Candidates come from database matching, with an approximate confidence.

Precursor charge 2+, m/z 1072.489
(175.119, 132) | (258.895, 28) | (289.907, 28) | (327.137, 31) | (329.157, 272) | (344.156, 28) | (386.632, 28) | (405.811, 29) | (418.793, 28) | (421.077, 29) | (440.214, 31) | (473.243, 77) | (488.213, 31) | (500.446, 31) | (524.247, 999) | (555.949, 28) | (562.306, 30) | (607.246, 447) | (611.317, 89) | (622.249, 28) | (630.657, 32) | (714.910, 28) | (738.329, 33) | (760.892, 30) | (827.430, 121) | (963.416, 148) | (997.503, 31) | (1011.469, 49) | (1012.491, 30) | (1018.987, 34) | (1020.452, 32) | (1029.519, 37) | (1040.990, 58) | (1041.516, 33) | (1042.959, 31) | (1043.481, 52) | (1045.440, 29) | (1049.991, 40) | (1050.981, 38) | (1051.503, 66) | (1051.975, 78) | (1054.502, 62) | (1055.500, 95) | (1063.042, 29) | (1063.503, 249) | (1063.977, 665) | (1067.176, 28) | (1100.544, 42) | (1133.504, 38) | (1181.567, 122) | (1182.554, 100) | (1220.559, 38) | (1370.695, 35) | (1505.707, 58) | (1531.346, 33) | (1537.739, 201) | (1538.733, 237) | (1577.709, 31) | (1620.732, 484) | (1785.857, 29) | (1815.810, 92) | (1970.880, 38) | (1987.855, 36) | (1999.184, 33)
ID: RGDYDNLEGLSWVDYGER
ID confidence: 99%
Formula: C93H134N26O33
Calculated mass: 2142.9607 Da
Explained intensity: 71%
Bonds covered: 11 of 17
Observed mass: 2142.963 Da
Labelled peaks:
(175.119, 132) y(1) | (258.895, 28) unknown | (289.907, 28) unknown | (327.137, 31) unknown | (329.157, 272) b(3) | (344.156, 28) y(3)-NH3 | (386.632, 28) unknown | (405.811, 29) unknown | (418.793, 28) unknown | (421.077, 29) unknown | (440.214, 31) unknown | (473.243, 77) unknown | (488.213, 31) SWVD internal | (500.446, 31) unknown | (524.247, 999) y(4) | (555.949, 28) unknown | (562.306, 30) unknown | (607.246, 447) b(5) | (611.317, 89) unknown | (622.249, 28) y(5)-NH3 | (630.657, 32) unknown | (714.910, 28) unknown | (738.329, 33) y(6) | (760.892, 30) unknown | (827.430, 121) unknown | (963.416, 148) b(8) | (997.503, 31) unknown | (1011.469, 49) y(8) | (1012.491, 30) unknown | (1018.987, 34) unknown | (1020.452, 32) b(9) | (1029.519, 37) unknown | (1040.990, 58) unknown | (1041.516, 33) unknown | (1042.959, 31) unknown | (1043.481, 52) unknown | (1045.440, 29) unknown | (1049.991, 40) unknown | (1050.981, 38) unknown | (1051.503, 66) unknown | (1051.975, 78) unknown | (1054.502, 62) unknown | (1055.500, 95) unknown | (1063.042, 29) unknown | (1063.503, 249) parent-H2O++ | (1063.977, 665) parent-NH3++ | (1067.176, 28) unknown | (1100.544, 42) unknown | (1133.504, 38) b(10) | (1181.567, 122) y(10) | (1182.554, 100) unknown | (1220.559, 38) b(11) | (1370.695, 35) unknown | (1505.707, 58) b(13) | (1531.346, 33) unknown | (1537.739, 201) y(13) | (1538.733, 237) y(13) isotope | (1577.709, 31) unknown | (1620.732, 484) b(14) | (1785.857, 29) unknown | (1815.810, 92) y(15) | (1970.880, 38) unknown | (1987.855, 36) y(17) | (1999.184, 33) unknown

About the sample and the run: Recorded for this sample: run type: standard. Fragmentation by HCD. These are synthetic peptides, not a digest.